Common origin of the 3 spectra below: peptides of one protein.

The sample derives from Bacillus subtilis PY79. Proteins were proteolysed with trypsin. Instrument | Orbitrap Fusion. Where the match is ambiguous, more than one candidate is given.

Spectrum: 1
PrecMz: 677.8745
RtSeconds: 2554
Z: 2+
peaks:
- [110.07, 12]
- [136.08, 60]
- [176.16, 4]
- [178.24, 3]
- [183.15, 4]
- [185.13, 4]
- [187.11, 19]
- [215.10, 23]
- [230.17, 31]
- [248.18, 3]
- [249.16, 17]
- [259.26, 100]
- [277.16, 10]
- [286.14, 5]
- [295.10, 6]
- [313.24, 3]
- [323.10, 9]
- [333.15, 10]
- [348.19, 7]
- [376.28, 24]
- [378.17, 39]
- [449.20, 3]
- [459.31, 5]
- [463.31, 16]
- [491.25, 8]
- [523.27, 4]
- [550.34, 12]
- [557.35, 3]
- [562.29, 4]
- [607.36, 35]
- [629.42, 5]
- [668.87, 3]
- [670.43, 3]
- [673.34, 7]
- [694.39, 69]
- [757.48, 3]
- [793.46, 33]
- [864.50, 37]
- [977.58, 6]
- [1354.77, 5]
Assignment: DVYIAVSGSSK(+229.16), probability 0.99
Annotation: imm. Y 136.08, internal IA 185.13, a2 187.11, b2 215.10, tag ion 230.17, internal YI-CO 249.16, internal YI 277.16, internal YIA 348.19, y1 376.28, b3 378.17, y2 463.31, b4 491.25, y3 550.34, b5 562.29, y4 607.36, precursor-H2O++ 668.87, y5 694.39, y6 793.46, y7 864.50, y8 977.58

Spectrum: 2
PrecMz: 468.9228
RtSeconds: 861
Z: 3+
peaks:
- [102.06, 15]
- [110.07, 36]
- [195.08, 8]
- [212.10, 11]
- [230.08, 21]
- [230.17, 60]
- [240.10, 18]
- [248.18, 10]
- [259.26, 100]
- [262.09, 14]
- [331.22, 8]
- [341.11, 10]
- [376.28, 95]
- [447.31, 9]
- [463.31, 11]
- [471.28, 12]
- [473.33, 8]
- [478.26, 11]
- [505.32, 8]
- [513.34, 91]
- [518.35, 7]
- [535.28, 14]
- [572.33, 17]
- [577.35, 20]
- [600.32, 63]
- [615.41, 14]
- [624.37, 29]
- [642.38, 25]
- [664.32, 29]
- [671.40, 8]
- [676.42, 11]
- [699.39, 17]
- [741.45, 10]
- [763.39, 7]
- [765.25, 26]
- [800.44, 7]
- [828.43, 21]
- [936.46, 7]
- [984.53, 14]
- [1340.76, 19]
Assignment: (+229.16)-TM(+15.99)GEVEHK(+229.16), probability 0.99
Annotation: imm. E 102.06, imm. H 110.07, tag ion 230.17, b1 331.22, y1 376.28, b3-CH4SO 471.28, b2 478.26, y2 513.34, b3 535.28, b4-CH4SO 600.32, y3-H2O 624.37, y3 642.38, b4 664.32, b5-CH4SO 699.39, y4 741.45, b5 763.39, b6-CH4SO 828.43

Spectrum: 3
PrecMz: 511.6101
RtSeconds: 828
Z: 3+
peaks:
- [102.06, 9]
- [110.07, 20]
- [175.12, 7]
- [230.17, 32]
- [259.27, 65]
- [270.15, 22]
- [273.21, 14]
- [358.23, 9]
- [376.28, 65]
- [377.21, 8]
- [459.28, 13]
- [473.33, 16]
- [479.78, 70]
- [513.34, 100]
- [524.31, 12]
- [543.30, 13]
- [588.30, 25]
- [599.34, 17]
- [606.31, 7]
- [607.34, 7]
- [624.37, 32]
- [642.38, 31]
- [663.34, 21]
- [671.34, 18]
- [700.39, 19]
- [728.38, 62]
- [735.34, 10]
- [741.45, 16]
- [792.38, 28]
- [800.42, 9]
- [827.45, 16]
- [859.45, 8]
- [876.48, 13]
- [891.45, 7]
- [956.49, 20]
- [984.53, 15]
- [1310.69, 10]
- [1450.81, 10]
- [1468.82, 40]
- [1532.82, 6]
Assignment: (+229.16)-QTM(+15.99)GEVEHK(+229.16), probability 0.99
Annotation: imm. E 102.06, imm. H 110.07, tag ion 230.17, b1 358.23, y1 376.28, b2 459.28, y2 513.34, y8++ 588.30, b4-CH4SO 599.34, b3 606.31, y3-H2O 624.37, y3 642.38, b4 663.34, b5-CH4SO 728.38, y4 741.45, b5 792.38, b6-CH4SO 827.45, b6 891.45, b7-CH4SO 956.49, precursor 1532.82

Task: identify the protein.
Stage V sporulation protein T (spoVT, P37554).

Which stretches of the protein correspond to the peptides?
DVYIAVSGSSK (80-90), QTMGEVEHK (155-163), TMGEVEHK (156-163).

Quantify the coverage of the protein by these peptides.
Covered residues: 20/178 (11%).